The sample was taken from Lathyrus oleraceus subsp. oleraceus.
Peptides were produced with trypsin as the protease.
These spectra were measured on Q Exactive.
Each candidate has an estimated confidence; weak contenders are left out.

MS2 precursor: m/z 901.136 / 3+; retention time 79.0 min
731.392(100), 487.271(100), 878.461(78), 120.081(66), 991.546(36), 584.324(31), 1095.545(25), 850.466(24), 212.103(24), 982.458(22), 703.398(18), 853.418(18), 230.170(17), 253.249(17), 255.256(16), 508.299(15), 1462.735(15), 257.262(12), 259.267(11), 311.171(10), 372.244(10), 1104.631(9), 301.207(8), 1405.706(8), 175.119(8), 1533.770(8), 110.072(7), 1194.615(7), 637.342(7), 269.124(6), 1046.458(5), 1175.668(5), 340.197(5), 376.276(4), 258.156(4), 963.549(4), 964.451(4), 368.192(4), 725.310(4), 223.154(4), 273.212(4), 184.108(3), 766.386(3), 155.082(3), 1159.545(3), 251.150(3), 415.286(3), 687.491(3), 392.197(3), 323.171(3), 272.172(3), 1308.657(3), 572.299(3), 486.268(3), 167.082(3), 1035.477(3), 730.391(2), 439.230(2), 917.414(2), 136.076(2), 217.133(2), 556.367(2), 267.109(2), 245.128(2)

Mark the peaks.
| m/z | ion |
|---|---|
| 175.119 | y1 +R |
| 572.299 | y4 +HIM[Oxidation] |
| 917.414 | y7 +SEE |
| 1046.458 | y8 +E |
| 1159.545 | y9 +I |
| 301.207 | b1 +[TMT6plex]-A |
| 372.244 | b2 +A |
| 487.271 | b3 +D |
| 584.324 | b4 +P |
| 731.392 | b5 +F |
| 878.461 | b6 +F |
| 991.546 | b7 +L |
| 1104.631 | b8 +L |
| 1175.668 | b9 +A |
| 258.156 | y2-CH4SO |
| 508.299 | y4-CH4SO |
| 637.342 | y5-CH4SO |
| 766.386 | y6-CH4SO |
| 853.418 | y7-CH4SO |
| 982.458 | y8-CH4SO |
| 1095.545 | y9-CH4SO |
| 1194.615 | y10-CH4SO |
| 1308.657 | y11-CH4SO |
| 1405.706 | y12-CH4SO |
| 1462.735 | y13-CH4SO |
| 1533.770 | y14-CH4SO |
| 273.212 | a1 |
| 703.398 | a5 |
| 850.466 | a6 |
| 963.549 | a7 |
| 155.082 | internal GP |
| 184.108 | internal PN-CO |
| 212.103 | internal PN |
| 217.133 | internal PF-CO |
| 223.154 | internal HI-CO |
| 245.128 | internal PF |
| 251.150 | internal HI |
| 267.109 | internal EH |
| 269.124 | internal GPN |
| 311.171 | internal PNV |
| 368.192 | internal GPNV |
| 392.197 | internal PFF |
| 110.072 | immonium H |
| 120.081 | immonium F |
| 230.170 | tag ion |

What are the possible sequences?
  [TMT6plex]-AADPFFLLAGPNVIESEEHIM[Oxidation]R	0.99

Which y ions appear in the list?
y1, y4, y7, y8 and y9.

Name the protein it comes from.
2-dehydro-3-deoxyphosphooctonate aldolase (KDSA, O50044, Pisum sativum), residues 13 to 34.

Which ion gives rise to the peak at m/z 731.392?
The annotation at m/z 731.392 is b5, which stands for the first 5 residues (AADPF), charge 1+.

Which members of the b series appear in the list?
b1, b2, b3, b4, b5, b6, b7, b8 and b9.